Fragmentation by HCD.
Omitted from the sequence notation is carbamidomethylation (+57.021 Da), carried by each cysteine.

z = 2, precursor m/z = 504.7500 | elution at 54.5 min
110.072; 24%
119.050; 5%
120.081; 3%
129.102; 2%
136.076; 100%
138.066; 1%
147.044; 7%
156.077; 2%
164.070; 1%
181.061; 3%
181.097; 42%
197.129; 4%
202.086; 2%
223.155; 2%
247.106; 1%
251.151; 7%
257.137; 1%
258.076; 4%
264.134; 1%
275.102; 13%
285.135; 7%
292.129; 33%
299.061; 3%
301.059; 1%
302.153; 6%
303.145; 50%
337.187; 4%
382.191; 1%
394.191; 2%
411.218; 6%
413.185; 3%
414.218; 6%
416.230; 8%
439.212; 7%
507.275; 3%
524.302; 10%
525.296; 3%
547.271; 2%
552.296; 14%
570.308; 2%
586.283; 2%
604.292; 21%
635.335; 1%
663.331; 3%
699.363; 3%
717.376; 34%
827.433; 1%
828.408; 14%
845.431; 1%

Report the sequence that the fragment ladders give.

The precursor's neutral mass is 1007.485 Da, given m/z 504.7500 and charge 2+.

The y series goes from the C-terminus, and its starting value is water plus a proton (19.018):
y2 303.145: +284.127 = a gap that fits F + H (order open)
y3 416.230: +113.085 = L/I
y4 547.271: +131.041 = M
y5 604.292: +57.021 = G
y6 717.376: +113.084 = L/I
y7 845.431: +128.055 = Q
Between the last y ion and the whole peptide (MH+): 163.06 = Y

These singly charged ions give only part of the sequence: YQLGML{284.127}. I and L are not distinguished.

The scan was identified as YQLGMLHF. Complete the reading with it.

284.127 = HF (calculated 284.127)
The peptide's calculated mass is 1007.490 Da.

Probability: 0.90
Assigned peaks: 110.07 = imm H; 120.08 = imm F; 136.08 = imm Y; 223.16 = int. LH-CO; 251.15 = int. LH; 264.13 = a2+; 275.10 = b2-NH3+; 285.14 = y2-H2O+; 292.13 = b2+; 302.15 = int. LGM; 303.15 = y2+; 382.19 = int. MLH; 416.23 = y3+; 439.21 = int. GMLH; 547.27 = y4+; 604.29 = y5+; 717.38 = y6+; 828.41 = y7-NH3+; 845.43 = y7+